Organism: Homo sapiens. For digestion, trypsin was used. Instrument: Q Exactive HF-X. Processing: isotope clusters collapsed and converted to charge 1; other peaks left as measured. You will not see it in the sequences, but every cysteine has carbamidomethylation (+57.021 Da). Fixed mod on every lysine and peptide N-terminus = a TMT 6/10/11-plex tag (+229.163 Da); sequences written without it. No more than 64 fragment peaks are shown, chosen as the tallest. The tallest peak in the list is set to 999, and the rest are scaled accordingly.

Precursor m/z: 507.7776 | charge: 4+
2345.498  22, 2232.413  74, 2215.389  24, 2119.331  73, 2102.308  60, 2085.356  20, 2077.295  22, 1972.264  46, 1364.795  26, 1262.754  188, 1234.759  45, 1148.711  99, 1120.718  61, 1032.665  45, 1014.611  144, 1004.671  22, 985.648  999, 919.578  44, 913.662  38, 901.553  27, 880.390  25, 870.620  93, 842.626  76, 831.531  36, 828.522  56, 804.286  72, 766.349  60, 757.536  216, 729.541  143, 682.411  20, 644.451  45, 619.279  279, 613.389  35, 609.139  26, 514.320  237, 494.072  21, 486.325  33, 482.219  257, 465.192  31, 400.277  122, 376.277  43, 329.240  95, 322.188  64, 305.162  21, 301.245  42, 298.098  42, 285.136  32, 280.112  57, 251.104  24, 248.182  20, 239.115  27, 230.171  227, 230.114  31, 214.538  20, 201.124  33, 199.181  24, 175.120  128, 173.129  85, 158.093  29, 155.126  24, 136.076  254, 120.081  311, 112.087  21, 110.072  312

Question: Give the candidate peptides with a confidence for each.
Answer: KGLIDYNFHCFR (very high, 99%)

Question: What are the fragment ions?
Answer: y1 (175.120); y2 (322.188); y3 (482.219); y4 (619.279); y5 (766.349); y6 (880.390); b2 (644.451); b3 (757.536); b4 (870.620); b5 (985.648); b6 (1148.711); b7 (1262.754); y1-NH3 (158.093); y2-NH3 (305.162); y3-NH3 (465.192); a3 (729.541); a4 (842.626); a6 (1120.718); a7 (1234.759); internal FH (285.136); internal HC (298.098); Imm-H (110.072); Imm-R-NH3 (112.087); Imm-F (120.081); Imm-Y (136.076); tag ion (230.171)

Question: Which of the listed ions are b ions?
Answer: b2, b3, b4, b5, b6 and b7.

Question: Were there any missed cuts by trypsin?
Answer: 1 altogether: after K1.

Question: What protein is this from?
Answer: Ras-related GTP-binding protein C (RRAGC, Q9HB90), residues 349 to 360; number of other genes with the same peptide: 1.

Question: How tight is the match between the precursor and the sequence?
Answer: The m/z calculates to 507.7777, so the error is -0.2 ppm.